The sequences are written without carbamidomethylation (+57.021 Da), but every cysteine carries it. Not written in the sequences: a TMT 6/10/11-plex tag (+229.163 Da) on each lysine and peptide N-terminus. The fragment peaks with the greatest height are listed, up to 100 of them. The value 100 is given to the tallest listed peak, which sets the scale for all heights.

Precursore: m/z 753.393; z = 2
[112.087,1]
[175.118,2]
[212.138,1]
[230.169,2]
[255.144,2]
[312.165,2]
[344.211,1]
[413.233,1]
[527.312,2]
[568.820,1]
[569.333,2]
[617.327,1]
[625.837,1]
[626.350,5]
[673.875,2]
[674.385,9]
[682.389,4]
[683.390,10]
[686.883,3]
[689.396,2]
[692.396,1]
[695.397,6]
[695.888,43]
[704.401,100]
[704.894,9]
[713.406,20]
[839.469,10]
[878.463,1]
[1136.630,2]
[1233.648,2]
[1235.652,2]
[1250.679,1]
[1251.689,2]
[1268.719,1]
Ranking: {"GGS[+79.9663]RPGTAIAGPR": "90%"}
PTMs: phosphorylation on S3 | Chemical formula: C57[13C]4H106N20[15N]O21P | Calculated monoisotopic mass: 1504.7714 Da | Matched intensity: 50% | Bond coverage: 3 of 12 | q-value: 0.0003 | Protein: Uncharacterized protein (CHLRE_12g484900v5, A0A2K3D1R4) | Residues: 273-285 | Protein's organism: Chlamydomonas reinhardtii | Precursor neutral mass: 1504.771 Da | Order taken from the database: G1-G2, S3-R4, P5-P12
Annotated peaks:
* 175.118 = y1 +R
* 839.469 = y9
* 344.211 = b2 +GG
* 255.144 = y2-NH3
* 312.165 = y3-NH3
* 413.233 = b3-H3PO4
* 569.333 = b4-H3PO4
* 1136.630 = b11-H3PO4
* 568.820 = b11-H3PO4^2+
* 704.401 = prec-H3PO4^2+
* 112.087 = Imm-R-NH3
* 230.169 = whole tag

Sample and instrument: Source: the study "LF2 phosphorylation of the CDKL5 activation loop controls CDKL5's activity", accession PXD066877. The sample material stems from Chlamydomonas reinhardtii. Experimental condition: method: TMT 6-plex, Q Exactive Plus. Protease: trypsin. Ions fragmented via HCD.